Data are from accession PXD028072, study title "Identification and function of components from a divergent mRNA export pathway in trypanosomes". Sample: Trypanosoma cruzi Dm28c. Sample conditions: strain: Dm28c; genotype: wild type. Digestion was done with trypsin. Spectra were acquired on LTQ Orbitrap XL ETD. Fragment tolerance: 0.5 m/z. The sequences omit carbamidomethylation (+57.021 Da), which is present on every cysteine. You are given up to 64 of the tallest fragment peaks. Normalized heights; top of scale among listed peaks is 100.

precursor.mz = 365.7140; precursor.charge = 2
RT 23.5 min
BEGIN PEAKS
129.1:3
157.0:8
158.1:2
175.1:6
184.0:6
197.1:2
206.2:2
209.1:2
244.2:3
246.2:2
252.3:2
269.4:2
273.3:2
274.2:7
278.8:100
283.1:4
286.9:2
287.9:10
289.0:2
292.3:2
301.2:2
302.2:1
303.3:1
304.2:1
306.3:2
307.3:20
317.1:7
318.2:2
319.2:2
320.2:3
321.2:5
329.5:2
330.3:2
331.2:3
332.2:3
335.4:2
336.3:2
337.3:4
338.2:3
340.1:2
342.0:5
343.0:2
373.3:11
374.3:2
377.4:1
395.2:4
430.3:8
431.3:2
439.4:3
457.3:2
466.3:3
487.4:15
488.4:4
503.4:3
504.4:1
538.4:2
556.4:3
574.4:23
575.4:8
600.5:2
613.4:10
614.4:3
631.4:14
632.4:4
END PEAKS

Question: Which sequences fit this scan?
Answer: VGSGGVVR (prob. 0.99)

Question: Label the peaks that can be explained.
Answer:
129.1 → a2
175.1 → y1
244.2 → b3
274.2 → y2
278.8 → y6-H2O 2+
283.1 → b4-H2O
287.9 → y6 2+
301.2 → b4
307.3 → y7-H2O 2+
373.3 → y3
374.3 → y3 isotope
430.3 → y4
431.3 → y4 isotope
487.4 → y5
488.4 → y5 isotope
538.4 → b7-H2O
574.4 → y6
575.4 → y6 isotope
613.4 → y7-H2O
631.4 → y7
632.4 → y7 isotope

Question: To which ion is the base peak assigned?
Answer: The ion y6-H2O 2+ gives the peak at m/z 278.8; it corresponds to the last 6 residues (SGGVVR), charge 2+ after loss of water.